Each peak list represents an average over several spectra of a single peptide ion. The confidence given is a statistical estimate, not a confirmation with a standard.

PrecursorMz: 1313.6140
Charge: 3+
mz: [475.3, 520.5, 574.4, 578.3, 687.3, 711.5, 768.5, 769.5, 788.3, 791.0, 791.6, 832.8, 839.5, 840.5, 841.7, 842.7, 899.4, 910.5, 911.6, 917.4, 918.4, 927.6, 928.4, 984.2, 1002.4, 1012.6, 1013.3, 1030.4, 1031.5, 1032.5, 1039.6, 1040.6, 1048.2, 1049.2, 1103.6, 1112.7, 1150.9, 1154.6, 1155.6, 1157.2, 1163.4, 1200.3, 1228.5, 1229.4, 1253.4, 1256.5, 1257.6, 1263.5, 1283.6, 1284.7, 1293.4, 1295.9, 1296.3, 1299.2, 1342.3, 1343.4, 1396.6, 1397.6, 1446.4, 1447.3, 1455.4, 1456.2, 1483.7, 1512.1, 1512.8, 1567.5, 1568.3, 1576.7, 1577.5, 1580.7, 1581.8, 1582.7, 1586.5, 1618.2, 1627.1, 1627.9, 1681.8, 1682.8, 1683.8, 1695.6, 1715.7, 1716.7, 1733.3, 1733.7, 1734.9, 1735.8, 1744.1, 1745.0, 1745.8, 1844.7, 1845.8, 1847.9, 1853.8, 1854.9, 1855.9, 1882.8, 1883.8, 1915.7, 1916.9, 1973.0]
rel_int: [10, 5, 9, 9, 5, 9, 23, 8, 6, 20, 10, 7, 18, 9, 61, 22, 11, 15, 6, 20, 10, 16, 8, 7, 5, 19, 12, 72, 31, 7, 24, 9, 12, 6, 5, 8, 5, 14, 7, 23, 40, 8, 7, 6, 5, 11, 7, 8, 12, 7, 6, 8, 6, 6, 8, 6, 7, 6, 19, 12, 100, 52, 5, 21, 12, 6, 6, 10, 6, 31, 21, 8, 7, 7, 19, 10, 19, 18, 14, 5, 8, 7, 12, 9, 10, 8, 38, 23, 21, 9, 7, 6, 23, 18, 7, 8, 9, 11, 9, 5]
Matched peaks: 475.3 = y4, 574.4 = y5, 711.5 = y6, 768.5 = y7, 839.5 = y8, 910.5 = y9, 1039.6 = y10, 520.5 = y10++, 1154.6 = y11, 1283.6 = y12, 1483.7 = y14, 1580.7 = y15, 791.0 = y15++, 1681.8 = y16, 841.7 = y16++, 1853.8 = y18, 927.6 = y18++, 984.2 = y19++, 1048.2 = y21++, 1112.7 = y22++, 1342.3 = y27++, 1455.4 = y29++, 1512.1 = y30++, 1576.7 = y31++, 1627.1 = y32++, 1695.6 = y33++, 1744.1 = y34++, 687.3 = b7, 788.3 = b8, 917.4 = b9, 1030.4 = b10, 1256.5 = b12, 1715.7 = b17, 1844.7 = b18, 1915.7 = b19, 1973.0 = b20, 1882.8 = b38++, 1103.6 = y22-H2O++, 1446.4 = y29-H2O++, 899.4 = b9-H2O or y17++, 1012.6 = y20++ or b10-H2O, 769.5 = y7 iso1, 840.5 = y8 iso1, 911.6 = y9 iso1, 918.4 = b9 iso1, 1031.5 = b10 iso1, 1040.6 = y10 iso1, 1155.6 = y11 iso1, 1257.6 = b12 iso1, 1284.7 = y12 iso1, 1581.8 = y15 iso1, 1682.8 = y16 iso1, 1716.7 = b17 iso1, 1845.8 = b18 iso1, 1854.9 = y18 iso1
Peptide candidates:
  Q(pyro)AAAQPHTEIPEGTTAEEAGIGDTPSLEDEAAGHVTQAR (prob. 99%)
Mods: cyclisation to pyroglutamate on Q1
Stretches of unproven order: Q1-Q5, P11-E12, G13-E17, G22-D23, S26-L27, T36-A38

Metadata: Sample: Homo sapiens. The peptide ions were fragmented by CID. Fragment tolerance: 0.5 m/z.